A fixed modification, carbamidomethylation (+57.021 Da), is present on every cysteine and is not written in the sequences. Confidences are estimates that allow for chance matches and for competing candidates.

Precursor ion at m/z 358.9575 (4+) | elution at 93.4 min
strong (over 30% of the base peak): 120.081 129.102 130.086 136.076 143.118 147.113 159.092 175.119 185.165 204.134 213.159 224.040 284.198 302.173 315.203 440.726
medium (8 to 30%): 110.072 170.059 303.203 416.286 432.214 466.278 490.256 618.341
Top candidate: VLAVAVYNHYKR (0.99)
Modified residues: none | Formula: C67H105N19O16 | Monoisotopic mass: 1431.7987 Da | Precursor mass error: +1.6 ppm | Explained intensity: 44% | Cleavages seen: 7 of 11 | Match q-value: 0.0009 | Taxon: Pseudomonas putida | Observed mass: 1431.801 Da | Order not shown by the fragments: V1-L2, V4-A5, Y7-N8, Y10-K11
Annotated peaks:
440.726  y6^2+
136.076  imm Y
213.159  b2
185.165  a2
175.119  y1
284.198  b3
302.173  y4^2+
466.278  y3
432.214  y6-NH3^2+
110.072  imm H
490.256  y7^2+

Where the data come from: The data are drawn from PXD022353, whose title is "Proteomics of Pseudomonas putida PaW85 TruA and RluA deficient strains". The sample derives from Pseudomonas putida KT2440. Experimental condition: strain: PaW85 (KT2440 isogenic); material: whole cells; genotype: rluA deletion; medium: M9 glucose + casamino acids; time: mid-log phase. Enzyme: trypsin. The peptides were measured on LTQ Orbitrap XL.